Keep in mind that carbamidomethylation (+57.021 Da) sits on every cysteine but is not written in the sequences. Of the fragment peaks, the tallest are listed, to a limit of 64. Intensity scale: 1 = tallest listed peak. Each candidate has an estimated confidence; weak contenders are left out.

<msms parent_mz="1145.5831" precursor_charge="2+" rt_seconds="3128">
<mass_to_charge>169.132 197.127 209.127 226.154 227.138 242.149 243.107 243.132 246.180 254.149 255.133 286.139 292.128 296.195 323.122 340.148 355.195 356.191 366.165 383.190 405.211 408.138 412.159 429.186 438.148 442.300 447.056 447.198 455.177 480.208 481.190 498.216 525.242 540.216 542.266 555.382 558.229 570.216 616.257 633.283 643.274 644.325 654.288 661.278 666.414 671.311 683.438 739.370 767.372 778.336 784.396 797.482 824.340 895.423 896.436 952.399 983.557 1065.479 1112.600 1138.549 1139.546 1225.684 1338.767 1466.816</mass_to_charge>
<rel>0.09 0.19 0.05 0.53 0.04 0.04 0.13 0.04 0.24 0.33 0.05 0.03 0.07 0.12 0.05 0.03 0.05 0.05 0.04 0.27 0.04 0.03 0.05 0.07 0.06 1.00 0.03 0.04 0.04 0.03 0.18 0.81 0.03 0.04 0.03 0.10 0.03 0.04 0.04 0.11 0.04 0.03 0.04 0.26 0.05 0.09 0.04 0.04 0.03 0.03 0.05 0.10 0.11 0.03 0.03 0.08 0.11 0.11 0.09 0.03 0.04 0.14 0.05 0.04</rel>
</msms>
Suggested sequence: [Delta:H(2)C(2)]-NLEDYYQILEWNQLPVVK (high)
Modifications: an acetaldehyde adduct on the N-terminus; Monoisotopic mass: 2289.1681 Da; Explained intensity: 85%; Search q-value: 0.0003; Observed mass: 2289.152 Da; Order not shown by the fragments: N1-L2, P15-V16, V17-K18
Peaks accounted for: int. PV-CO at 169.132; int. PV at 197.127; a2 at 226.154; int. QI at 242.149; int. NQ at 243.107; int. LE at 243.132; y2 at 246.180; b2 at 254.149; int. YQ at 292.128; int. PVV at 296.195; a3 at 355.195; int. NQL at 356.191; b3-NH3 at 366.165; b3 at 383.190; int. YQI at 405.211; int. EDY at 408.138; int. WNQ at 429.186; y4 at 442.300; b4-H2O at 480.208; b4-NH3 at 481.190; b4 at 498.216; int. WNQL at 542.266; y5 at 555.382; int. EWNQ at 558.229; int. DYYQ at 570.216; a5 at 633.283; b5-H2O at 643.274; b5 at 661.278; y6-NH3 at 666.414; y6 at 683.438; y7 at 797.482; b6 at 824.340; b7 at 952.399; y8 at 983.557; b8 at 1065.479; y9 at 1112.600; y10 at 1225.684; y11 at 1338.767; y12 at 1466.816

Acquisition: Organism(s): Flavobacterium johnsoniae UW101. Sample conditions: strain: UW101; material: soluble fraction; extract: SDS-PAGE gel bands, trypsin digest. The sample was digested using trypsin. The mass spectrometer was Orbitrap Fusion Lumos.